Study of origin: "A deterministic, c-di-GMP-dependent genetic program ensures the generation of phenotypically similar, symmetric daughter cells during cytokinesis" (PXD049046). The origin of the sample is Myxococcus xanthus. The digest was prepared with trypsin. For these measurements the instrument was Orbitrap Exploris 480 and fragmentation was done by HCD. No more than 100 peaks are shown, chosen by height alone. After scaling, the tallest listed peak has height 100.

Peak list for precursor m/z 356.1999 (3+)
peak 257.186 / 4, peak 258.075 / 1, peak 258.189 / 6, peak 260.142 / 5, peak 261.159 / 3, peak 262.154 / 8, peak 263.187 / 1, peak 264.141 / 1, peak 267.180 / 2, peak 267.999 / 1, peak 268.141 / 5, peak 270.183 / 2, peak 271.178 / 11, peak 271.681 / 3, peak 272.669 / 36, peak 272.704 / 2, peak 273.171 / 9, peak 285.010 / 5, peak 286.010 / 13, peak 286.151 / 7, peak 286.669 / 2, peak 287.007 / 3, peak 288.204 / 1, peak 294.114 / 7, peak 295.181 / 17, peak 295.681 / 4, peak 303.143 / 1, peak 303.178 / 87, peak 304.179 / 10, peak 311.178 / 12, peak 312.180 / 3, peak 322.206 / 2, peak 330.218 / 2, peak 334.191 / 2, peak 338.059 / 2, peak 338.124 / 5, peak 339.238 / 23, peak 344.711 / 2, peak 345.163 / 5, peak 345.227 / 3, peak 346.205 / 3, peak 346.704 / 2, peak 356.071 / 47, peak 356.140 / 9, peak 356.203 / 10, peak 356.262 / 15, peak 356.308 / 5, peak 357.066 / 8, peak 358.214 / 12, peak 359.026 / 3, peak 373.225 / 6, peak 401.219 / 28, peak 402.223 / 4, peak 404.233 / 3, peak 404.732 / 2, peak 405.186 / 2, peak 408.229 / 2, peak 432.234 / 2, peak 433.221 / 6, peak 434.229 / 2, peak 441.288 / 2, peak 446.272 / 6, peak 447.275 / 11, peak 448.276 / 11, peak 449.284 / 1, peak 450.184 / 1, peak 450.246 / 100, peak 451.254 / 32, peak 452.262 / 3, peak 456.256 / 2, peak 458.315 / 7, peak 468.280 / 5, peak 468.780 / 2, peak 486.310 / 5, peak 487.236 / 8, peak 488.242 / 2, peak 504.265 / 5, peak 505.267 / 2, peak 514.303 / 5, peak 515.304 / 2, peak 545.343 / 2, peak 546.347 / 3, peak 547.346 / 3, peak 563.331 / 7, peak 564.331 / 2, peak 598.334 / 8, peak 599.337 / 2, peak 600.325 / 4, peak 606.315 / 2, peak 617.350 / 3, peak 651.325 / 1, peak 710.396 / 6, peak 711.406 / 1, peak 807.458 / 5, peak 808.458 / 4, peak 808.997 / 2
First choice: MKPFIFGAR
Conf.: secure
Monoisotopic mass: 1065.5794 Da
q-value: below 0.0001
Observed mass: 1065.578 Da
What each peak is: 303.178 y3, 450.246 y4, 563.331 y5, 710.396 y6, 807.458 y7, 404.233 y7 2+, 468.280 y8 2+, 260.142 b2, 504.265 b4, 617.350 b5, 286.151 y3-NH3, 432.234 y4-H2O, 433.221 y4-NH3, 487.236 b4-NH3, 600.325 b5-NH3, 356.203 prec 3+, 261.159 internal-FI, 358.214 internal-PFI, 373.225 internal-KPF, 408.229 internal-FIF, 486.310 internal-KPFI, 304.179 y3 M+1, 404.732 y7 2+ M+1, 468.780 y8 2+ M+1, 488.242 b4-NH3 M+1, 505.267 b4 M+1, 564.331 y5 M+1, 711.406 y6 M+1, 808.458 y7 M+1